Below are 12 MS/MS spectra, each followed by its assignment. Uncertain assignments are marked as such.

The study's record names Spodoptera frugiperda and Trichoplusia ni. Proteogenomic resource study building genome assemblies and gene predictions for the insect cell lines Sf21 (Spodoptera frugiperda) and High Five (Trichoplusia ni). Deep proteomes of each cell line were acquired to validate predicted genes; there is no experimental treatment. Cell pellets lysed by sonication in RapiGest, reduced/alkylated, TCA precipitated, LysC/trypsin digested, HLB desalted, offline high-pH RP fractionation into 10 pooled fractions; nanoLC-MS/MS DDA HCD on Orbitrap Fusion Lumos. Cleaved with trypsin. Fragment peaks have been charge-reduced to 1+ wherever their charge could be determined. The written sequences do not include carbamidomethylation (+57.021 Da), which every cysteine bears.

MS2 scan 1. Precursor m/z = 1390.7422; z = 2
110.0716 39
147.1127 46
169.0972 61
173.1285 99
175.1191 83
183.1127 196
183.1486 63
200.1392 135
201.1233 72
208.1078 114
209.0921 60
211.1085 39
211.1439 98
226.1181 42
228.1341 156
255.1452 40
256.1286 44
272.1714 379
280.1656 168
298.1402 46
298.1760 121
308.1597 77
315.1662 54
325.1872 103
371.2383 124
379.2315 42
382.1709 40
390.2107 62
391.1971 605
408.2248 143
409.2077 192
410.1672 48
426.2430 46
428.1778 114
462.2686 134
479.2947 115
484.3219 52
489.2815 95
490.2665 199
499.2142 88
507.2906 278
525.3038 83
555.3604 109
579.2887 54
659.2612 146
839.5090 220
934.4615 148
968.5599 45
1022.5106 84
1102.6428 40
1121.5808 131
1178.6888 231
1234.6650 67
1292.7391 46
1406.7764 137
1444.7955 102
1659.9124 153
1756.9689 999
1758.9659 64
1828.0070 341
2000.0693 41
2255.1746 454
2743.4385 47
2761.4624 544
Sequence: QPVTVPASGDAPPGVNNPLEGNIALVPR isolated at M+1
Confidence: 99%
Mods: none; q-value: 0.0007; Order not fixed by the main ion series: Q1-P2, T4-V5, P6-S8, G9-D10, P13-V15, P18-L19, G21-I23
Peak identities: 169.0972: PA internal | 173.1285: VT-CO internal | 175.1191: y1 | 183.1127: VT-H2O internal | 183.1486: PL-CO internal | 200.1392: NI-CO internal | 201.1233: VT internal | 208.1078: b2-H2O | 209.0921: b2-NH3 | 211.1439: PL internal | 226.1181: b2 | 228.1341: NI internal | 255.1452: y2-NH3 | 256.1286: PAS internal | 272.1714: y2 | 280.1656: PVT-H2O internal | 298.1760: PVT internal | 308.1597: b3-NH3 | 325.1872: b3 | 371.2383: y3 | 408.2248: b4-H2O | 409.2077: b4-NH3 | 428.1778: PASGD internal | 484.3219: y4 | 499.2142: PASGDA internal | 507.2906: b5-H2O | 525.3038: b5 | 555.3604: y5 | 579.2887: PPGVNN internal | 839.5090: y8 | 934.4615: b10-H2O | 968.5599: y9 | 1178.6888: y11 | 1292.7391: y12 | 1406.7764: y13 | 1659.9124: y16 | 1756.9689: y17 | 1828.0070: y18 | 2000.0693: y20 | 2255.1746: y23

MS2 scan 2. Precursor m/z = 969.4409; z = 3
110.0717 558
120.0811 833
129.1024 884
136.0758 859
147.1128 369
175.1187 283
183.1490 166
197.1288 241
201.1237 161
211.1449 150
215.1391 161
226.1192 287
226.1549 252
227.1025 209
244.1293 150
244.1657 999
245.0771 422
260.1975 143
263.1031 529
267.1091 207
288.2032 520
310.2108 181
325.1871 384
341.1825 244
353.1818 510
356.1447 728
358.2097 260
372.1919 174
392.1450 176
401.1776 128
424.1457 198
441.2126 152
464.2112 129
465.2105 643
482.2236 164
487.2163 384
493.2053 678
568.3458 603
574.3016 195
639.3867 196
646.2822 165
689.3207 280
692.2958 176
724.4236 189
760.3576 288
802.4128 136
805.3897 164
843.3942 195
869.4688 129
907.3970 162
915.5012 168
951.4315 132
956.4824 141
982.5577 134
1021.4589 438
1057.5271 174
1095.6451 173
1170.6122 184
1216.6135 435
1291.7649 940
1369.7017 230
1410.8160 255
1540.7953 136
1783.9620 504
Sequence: REDYQLTDISDDGYLTLM(ox)ADNGDLR isolated at M+1
Confidence: 90%
Mods: oxidation on M18; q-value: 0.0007; Order not fixed by the main ion series: R1-D3, Y4-Q5, T7-D8, I9-L17, D20-D23
Peak identities: 136.0758: immonium Y | 175.1187: y1 | 288.2032: y2 | 401.1776: b3 | 689.3207: y6 | 692.2958: b5 | 760.3576: y7 | 805.3897: b6 | 843.3942: y8-CH4SO | 907.3970: y8 | 956.4824: y9-CH4SO | 1021.4589: b8 | 1057.5271: y10-CH4SO | 1170.6122: y11-CH4SO

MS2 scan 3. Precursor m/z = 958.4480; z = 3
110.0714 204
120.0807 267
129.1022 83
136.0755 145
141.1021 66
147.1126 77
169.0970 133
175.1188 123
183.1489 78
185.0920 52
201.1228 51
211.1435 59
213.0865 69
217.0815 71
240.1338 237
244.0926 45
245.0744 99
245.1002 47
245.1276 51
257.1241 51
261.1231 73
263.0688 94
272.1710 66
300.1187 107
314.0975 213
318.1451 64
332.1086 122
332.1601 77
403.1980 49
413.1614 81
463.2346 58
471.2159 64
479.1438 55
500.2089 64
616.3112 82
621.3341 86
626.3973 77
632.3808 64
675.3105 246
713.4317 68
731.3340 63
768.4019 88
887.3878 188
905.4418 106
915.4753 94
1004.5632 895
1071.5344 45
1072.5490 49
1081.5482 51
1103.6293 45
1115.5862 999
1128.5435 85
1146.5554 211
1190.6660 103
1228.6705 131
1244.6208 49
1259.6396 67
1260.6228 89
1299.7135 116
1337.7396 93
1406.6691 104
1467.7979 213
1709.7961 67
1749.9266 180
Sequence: DESVM(ox)DTDVDPSDIFSVPGHSPLQLR isolated at M+1
Confidence: 90%
Mods: oxidation on M5; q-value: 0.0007; Order not fixed by the main ion series: D1-E2, V4-D10, P11-I14, P18-H20, P22-L25
Peak identities: 110.0714: immonium H | 120.0807: immonium F | 175.1188: y1 | 217.0815: a2 | 245.0744: b2 | 300.1187: DPS internal | 314.0975: b3-H2O | 332.1086: b3 | 479.1438: M(ox)DTD internal | 626.3973: y5 | 713.4317: y6 | 1004.5632: y9 | 1081.5482: y20-H2O²⁺ | 1103.6293: y10 | 1190.6660: y11 | 1337.7396: y12 | 1749.9266: y16

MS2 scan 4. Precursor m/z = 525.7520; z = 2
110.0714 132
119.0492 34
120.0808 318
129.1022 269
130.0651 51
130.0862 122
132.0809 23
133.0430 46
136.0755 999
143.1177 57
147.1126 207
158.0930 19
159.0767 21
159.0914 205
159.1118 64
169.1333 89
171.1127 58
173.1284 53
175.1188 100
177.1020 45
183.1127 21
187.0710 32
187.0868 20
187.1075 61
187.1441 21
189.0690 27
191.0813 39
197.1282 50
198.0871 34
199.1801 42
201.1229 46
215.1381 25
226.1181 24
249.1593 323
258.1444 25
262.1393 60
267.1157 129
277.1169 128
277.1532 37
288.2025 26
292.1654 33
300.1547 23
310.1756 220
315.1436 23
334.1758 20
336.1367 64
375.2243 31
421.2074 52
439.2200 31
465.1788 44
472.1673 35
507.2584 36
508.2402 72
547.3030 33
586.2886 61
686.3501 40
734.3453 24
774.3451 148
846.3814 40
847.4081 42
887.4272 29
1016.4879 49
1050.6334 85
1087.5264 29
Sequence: YLGMFEYK
Confidence: 99%
Mods: none; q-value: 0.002; Order not fixed by the main ion series: none
Peak identities: 120.0808: immonium F | 129.1022: y1-H2O | 130.0862: y1-NH3 | 136.0755: immonium Y | 143.1177: LG-CO internal | 147.1126: y1 | 171.1127: LG internal | 189.0690: GM internal | 249.1593: a2 | 277.1169: FE internal | 277.1532: b2 | 292.1654: y2-H2O | 310.1756: y2 | 334.1758: b3 | 336.1367: GMF internal | 421.2074: y3-H2O | 439.2200: y3 | 465.1788: GMFE internal | 586.2886: y4 | 774.3451: y6 | 887.4272: y7

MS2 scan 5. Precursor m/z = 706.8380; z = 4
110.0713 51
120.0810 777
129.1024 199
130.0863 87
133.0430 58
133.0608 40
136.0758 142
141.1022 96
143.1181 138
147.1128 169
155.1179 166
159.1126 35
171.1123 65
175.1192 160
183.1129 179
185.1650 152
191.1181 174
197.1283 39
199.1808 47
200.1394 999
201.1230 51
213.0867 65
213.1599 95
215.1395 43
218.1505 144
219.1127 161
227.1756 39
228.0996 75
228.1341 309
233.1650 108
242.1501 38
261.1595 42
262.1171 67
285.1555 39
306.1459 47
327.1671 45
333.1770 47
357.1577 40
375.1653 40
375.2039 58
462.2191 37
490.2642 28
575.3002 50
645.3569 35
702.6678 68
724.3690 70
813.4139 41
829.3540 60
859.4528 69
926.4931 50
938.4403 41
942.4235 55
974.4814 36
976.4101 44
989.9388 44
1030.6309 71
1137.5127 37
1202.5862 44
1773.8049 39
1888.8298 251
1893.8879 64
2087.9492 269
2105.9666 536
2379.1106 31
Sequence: NIFASSVPDLAAEQQLQDGQVIEDAK, carrying a calcium ion in place of two protons (+37.947 Da) at an undetermined site
Confidence: 40%
Peak identities: 120.0810: immonium F | 129.1024: y1-H2O | 130.0863: y1-NH3 | 147.1128: y1 | 185.1650: VI-CO internal | 191.1181: FA-CO internal | 197.1283: VP internal | 200.1394: a2 | 201.1230: y2-NH3 | 213.0867: PD internal | 213.1599: VI internal | 218.1505: y2 | 219.1127: FA internal | 228.1341: b2 | 233.1650: IF-CO internal | 242.1501: QL internal | 261.1595: IF internal | 285.1555: GQV internal | 306.1459: FAS internal | 333.1770: y3 | 375.2039: b3 | 462.2191: y4 | 575.3002: y5 | 859.4528: y8 | 938.4403: y17-H2O²⁺ | 974.4814: y9 | 1893.8879: y17 | 2087.9492: y19-H2O | 2105.9666: y19 | 2379.1106: y22

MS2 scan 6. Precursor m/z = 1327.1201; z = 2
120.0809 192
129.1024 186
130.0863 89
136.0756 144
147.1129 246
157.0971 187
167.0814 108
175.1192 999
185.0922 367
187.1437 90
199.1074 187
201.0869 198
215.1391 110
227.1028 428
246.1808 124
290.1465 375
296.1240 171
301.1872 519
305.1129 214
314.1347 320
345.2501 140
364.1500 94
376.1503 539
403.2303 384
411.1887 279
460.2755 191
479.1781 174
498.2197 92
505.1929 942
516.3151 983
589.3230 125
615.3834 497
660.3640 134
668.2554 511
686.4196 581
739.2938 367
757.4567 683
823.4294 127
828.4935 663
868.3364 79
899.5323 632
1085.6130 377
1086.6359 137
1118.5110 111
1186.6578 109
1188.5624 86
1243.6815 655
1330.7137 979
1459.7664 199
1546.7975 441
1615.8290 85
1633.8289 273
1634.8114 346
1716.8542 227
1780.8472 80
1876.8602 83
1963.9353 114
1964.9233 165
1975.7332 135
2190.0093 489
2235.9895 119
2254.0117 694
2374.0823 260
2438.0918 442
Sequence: LTPSPESCM(ox)SSESGTWAAAAVLLDR isolated at M+1
Confidence: 99%
Mods: oxidation on M9; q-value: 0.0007; Order not fixed by the main ion series: L1-T2, P3-S4, P5-C8
Peak identities: 157.0971: PS-CO internal | 167.0814: PS-H2O internal | 175.1192: y1 | 185.0922: PS internal | 187.1437: a2 | 199.1074: TP internal | 215.1391: b2 | 227.1028: PE internal | 290.1465: y2 | 296.1240: SPE-H2O internal | 314.1347: SPE internal | 403.2303: y3 | 411.1887: PSPE internal | 498.2197: PSPES internal | 516.3151: y4 | 615.3834: y5 | 686.4196: y6 | 757.4567: y7 | 828.4935: y8 | 899.5323: y9 | 1085.6130: y10 | 1118.5110: y21-H2O²⁺ | 1186.6578: y11 | 1243.6815: y12 | 1330.7137: y13 | 1459.7664: y14 | 1546.7975: y15 | 1633.8289: y16 | 1716.8542: y17-CH4SO | 1780.8472: y17 | 2190.0093: y21-CH4SO | 2235.9895: y21-H2O | 2254.0117: y21 | 2438.0918: y23

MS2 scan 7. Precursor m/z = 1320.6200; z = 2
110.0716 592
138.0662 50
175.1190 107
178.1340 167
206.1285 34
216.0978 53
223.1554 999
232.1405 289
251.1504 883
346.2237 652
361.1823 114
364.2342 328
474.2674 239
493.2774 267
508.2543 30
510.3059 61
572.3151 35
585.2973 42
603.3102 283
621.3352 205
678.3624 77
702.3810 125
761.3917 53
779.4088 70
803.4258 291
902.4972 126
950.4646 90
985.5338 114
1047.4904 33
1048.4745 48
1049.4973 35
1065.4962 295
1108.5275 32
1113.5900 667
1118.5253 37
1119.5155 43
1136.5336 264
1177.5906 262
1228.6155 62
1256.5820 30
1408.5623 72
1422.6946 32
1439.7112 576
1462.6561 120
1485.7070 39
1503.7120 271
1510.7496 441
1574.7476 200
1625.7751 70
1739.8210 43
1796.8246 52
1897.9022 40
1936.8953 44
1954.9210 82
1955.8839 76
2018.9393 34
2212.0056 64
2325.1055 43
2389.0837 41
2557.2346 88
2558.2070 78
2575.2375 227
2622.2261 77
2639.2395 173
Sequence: HIIEQGTGNDAPNDGAM(ox)VTVELEGR isolated at M+1
Confidence: 99%
Mods: oxidation on M17; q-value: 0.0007; Order not fixed by the main ion series: H1-I2, G8-N9, P12-D14, G15-M17
Peak identities: 110.0716: immonium H | 175.1190: y1 | 216.0978: GTG internal | 223.1554: a2 | 232.1405: y2 | 251.1504: b2 | 346.2237: b3-H2O | 361.1823: y3 | 364.2342: b3 | 474.2674: y4 | 493.2774: b4 | 585.2973: y5-H2O | 603.3102: y5 | 621.3352: b5 | 678.3624: b6 | 702.3810: y6 | 761.3917: b7-H2O | 779.4088: b7 | 803.4258: y7 | 902.4972: y8 | 950.4646: b9 | 985.5338: y9-CH4SO | 1047.4904: b10-H2O | 1048.4745: b10-NH3 | 1065.4962: b10 | 1113.5900: y11-CH4SO | 1118.5253: b11-H2O | 1119.5155: b11-NH3 | 1136.5336: b11 | 1177.5906: y11 | 1228.6155: y12-CH4SO | 1439.7112: y14-CH4SO | 1462.6561: b14 | 1485.7070: y14-H2O | 1503.7120: y14 | 1510.7496: y15-CH4SO | 1574.7476: y15 | 1625.7751: y16-CH4SO | 1739.8210: y17-CH4SO | 1954.9210: y20-CH4SO | 2212.0056: y22-CH4SO | 2325.1055: y23-CH4SO | 2389.0837: y23 | 2639.2395: prec

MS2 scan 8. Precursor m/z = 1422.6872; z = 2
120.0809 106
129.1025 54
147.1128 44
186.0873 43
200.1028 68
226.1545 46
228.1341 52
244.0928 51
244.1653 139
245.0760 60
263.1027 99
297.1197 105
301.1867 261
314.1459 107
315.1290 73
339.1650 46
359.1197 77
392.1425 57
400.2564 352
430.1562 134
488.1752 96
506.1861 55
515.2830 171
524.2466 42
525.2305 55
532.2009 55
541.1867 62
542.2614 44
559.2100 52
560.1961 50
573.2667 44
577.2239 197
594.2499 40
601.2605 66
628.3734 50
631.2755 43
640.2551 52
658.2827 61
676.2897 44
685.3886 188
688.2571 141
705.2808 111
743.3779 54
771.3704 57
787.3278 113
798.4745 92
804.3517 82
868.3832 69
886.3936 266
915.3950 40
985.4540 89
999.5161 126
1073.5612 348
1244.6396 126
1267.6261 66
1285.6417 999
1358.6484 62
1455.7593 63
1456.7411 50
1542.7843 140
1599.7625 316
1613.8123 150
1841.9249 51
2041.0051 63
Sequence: FDENAQVGAADIASGIPDGW(diox)LGLDVGPK
Confidence: 90%
Mods: dioxidation on W20; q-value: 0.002; Order not fixed by the main ion series: F1-D2, G8-A10, D11-I12, G15-I16, P17-D18, G19-W20
Peak identities: 120.0809: immonium F | 129.1025: y1-H2O | 147.1128: y1 | 186.0873: NA internal | 200.1028: AQ internal | 226.1545: y2-H2O | 228.1341: QV internal | 244.0928: EN internal | 244.1653: y2 | 245.0760: DE internal | 263.1027: b2 | 297.1197: ENA-H2O internal | 301.1867: y3 | 314.1459: NAQ internal | 315.1290: ENA internal | 359.1197: DEN internal | 392.1425: b3 | 400.2564: y4 | 430.1562: DENA internal | 488.1752: b4-H2O | 506.1861: b4 | 515.2830: y5 | 559.2100: b5-H2O | 560.1961: b5-NH3 | 577.2239: b5 | 601.2605: PDGW(diox)L internal | 628.3734: y6 | 658.2827: PDGW(diox)LG internal | 685.3886: y7 | 688.2571: b6-NH3 | 705.2808: b6 | 787.3278: b7-NH3 | 798.4745: y8 | 804.3517: b7 | 999.5161: y9-NH3 | 1073.5612: y10 | 1267.6261: y12-H2O | 1285.6417: y12 | 1455.7593: y14 | 1542.7843: y15 | 1613.8123: y16 | 1841.9249: y18 | 2041.0051: y21

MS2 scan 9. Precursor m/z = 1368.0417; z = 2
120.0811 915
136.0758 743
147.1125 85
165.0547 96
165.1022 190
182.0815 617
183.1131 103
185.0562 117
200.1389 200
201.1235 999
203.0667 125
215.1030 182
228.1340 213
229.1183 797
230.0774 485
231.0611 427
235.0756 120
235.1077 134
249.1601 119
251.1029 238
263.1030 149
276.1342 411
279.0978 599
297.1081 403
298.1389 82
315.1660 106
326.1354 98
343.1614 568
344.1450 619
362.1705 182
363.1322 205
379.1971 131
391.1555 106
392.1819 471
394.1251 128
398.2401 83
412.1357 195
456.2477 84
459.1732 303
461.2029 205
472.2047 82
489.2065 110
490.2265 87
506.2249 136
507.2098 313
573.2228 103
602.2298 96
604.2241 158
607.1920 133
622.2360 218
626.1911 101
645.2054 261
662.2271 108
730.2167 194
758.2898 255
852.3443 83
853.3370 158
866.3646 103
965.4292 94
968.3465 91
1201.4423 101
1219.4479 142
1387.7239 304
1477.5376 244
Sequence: VDFQSM(ox)QLDDEEIDNLYDIDDY with an aluminium ion in place of three protons (+23.958 Da) (unlocalised)
Confidence: 40%
Peak identities: 120.0811: immonium F | 136.0758: immonium Y | 182.0815: y1 | 215.1030: b2 | 279.0978: y2-H2O | 297.1081: y2 | 343.1614: IDN internal | 344.1450: DID internal | 362.1705: b3 | 363.1322: QSM(ox) internal | 392.1819: LYD internal | 394.1251: y3-H2O | 412.1357: y3 | 456.2477: IDNL internal | 459.1732: DIDD internal | 472.2047: EIDN internal | 490.2265: b4 | 506.2249: DNLY internal | 507.2098: y4-H2O | 622.2360: y5-H2O | 852.3443: b7 | 965.4292: b8 | 1201.4423: b10-H2O | 1219.4479: b10 | 1477.5376: b12

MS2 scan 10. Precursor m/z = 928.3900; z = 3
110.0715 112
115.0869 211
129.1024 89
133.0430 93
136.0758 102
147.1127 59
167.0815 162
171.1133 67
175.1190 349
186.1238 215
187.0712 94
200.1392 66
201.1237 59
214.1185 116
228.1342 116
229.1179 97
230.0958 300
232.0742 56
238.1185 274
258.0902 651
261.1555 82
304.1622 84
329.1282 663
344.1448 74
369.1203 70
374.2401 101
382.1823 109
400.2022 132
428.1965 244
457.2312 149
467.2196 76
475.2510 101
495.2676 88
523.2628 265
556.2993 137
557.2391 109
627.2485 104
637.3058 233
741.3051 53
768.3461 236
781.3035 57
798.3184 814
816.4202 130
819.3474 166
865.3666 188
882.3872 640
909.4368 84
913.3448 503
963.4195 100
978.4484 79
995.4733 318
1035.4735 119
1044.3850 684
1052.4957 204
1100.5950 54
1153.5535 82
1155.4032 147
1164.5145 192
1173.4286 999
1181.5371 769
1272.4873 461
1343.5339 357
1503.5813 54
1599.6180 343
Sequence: SANHLNMNIGEPCAVEMDGNCYER isolated at M+2
Confidence: 99%
Mods: only the fixed ones; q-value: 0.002; Order not fixed by the main ion series: S1-L5
Peak identities: 110.0715: immonium H | 133.0430: immonium C(cam) | 136.0758: immonium Y | 171.1133: IG internal | 175.1190: y1 | 187.0712: GE internal | 200.1392: LN-CO internal | 201.1237: VE-CO internal | 228.1342: LN internal | 229.1179: VE internal | 230.0958: PC-CO internal | 232.0742: CA internal | 258.0902: PC internal | 304.1622: y2 | 329.1282: PCA internal | 428.1965: PCAV internal | 467.2196: y3 | 495.2676: a5 | 523.2628: b5 | 557.2391: PCAVE internal | 627.2485: y4 | 637.3058: b6 | 741.3051: y5 | 768.3461: b7 | 798.3184: y6 | 865.3666: b8-NH3 | 882.3872: b8 | 913.3448: y7 | 978.4484: b9-NH3 | 995.4733: b9 | 1035.4735: b10-NH3 | 1044.3850: y8 | 1052.4957: b10 | 1164.5145: b11-NH3 | 1173.4286: y9 | 1181.5371: b11 | 1272.4873: y10 | 1343.5339: y11 | 1503.5813: y12

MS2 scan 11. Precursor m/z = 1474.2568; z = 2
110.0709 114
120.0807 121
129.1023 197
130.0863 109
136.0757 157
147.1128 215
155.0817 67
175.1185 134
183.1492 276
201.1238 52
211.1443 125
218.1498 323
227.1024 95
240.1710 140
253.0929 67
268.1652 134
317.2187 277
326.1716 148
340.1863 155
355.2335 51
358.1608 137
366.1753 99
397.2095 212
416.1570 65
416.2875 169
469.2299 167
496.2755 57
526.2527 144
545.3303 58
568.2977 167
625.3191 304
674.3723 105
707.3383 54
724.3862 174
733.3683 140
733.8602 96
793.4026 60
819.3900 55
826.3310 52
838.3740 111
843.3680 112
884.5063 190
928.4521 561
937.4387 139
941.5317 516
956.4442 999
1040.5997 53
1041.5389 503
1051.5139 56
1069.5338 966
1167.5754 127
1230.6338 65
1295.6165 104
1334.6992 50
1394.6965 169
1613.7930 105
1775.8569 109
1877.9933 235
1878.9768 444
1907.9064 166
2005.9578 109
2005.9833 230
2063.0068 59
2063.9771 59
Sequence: ILQGEYDHLPEVAFYMVGPIEEVVAK isolated at M+1
Confidence: 99%
Mods: none; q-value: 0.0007; Order not fixed by the main ion series: I1-Q3, G4-D7, P10-E11, P19-I20
Peak identities: 110.0709: immonium H | 120.0807: immonium F | 129.1023: y1-H2O | 130.0863: y1-NH3 | 136.0757: immonium Y | 147.1128: y1 | 155.0817: GP internal | 183.1492: LP-CO internal | 201.1238: y2-NH3 | 211.1443: LP internal | 218.1498: y2 | 227.1024: PE internal | 253.0929: DH internal | 268.1652: GPI internal | 317.2187: y3 | 326.1716: PEV internal | 340.1863: LPE internal | 355.2335: b3 | 358.1608: EEV internal | 366.1753: DHL internal | 397.2095: PEVA internal | 416.1570: YDH internal | 416.2875: y4 | 469.2299: PIEE internal | 545.3303: y5 | 568.2977: PIEEV internal | 674.3723: y6 | 707.3383: PEVAFY internal | 733.3683: b13²⁺ | 819.3900: b7 | 884.5063: y8 | 928.4521: a8 | 941.5317: y9 | 956.4442: b8 | 1040.5997: y10 | 1041.5389: a9 | 1051.5139: b9-H2O | 1069.5338: b9 | 1295.6165: b11 | 1334.6992: y12 | 1394.6965: b12 | 1775.8569: b15 | 2005.9833: b17 | 2063.0068: b18

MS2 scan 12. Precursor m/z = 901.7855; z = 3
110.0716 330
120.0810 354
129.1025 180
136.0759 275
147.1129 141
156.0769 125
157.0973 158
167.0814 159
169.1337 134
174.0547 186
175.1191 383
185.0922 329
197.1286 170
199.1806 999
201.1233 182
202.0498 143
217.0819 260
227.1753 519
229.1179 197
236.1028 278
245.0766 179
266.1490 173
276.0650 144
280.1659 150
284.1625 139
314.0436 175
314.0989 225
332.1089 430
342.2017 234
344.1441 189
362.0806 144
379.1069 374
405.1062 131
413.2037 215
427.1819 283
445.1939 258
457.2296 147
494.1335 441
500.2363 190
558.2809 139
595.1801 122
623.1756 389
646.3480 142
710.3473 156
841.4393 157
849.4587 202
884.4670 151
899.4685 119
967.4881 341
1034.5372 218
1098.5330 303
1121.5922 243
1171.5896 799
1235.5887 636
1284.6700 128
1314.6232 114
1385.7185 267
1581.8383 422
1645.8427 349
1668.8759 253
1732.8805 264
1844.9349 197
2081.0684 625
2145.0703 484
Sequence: ILDDTPSVESPVTIHMSGISSTLM(ox)R isolated at M+1
Confidence: 99%
Mods: oxidation on M24; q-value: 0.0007; Order not fixed by the main ion series: P6-V8, P11-I14, S17-I19, S20-M24
Peak identities: 110.0716: immonium H | 175.1191: y1 | 199.1806: a2 | 227.1753: b2 | 266.1490: PSV-H2O internal | 284.1625: PSV internal | 314.0989: DDT-H2O internal | 332.1089: DDT internal | 342.2017: b3 | 344.1441: LDD internal | 413.2037: PSVE internal | 445.1939: LDDT internal | 457.2296: b4 | 500.2363: PSVES internal | 558.2809: b5 | 646.3480: y6-CH4SO | 710.3473: y6 | 841.4393: b8 | 967.4881: y9 | 1034.5372: y10-CH4SO | 1098.5330: y10 | 1171.5896: y11-CH4SO | 1235.5887: y11 | 1284.6700: y12-CH4SO | 1385.7185: y13-CH4SO | 1581.8383: y15-CH4SO | 1645.8427: y15 | 1668.8759: y16-CH4SO | 1732.8805: y16 | 2081.0684: y20-CH4SO | 2145.0703: y20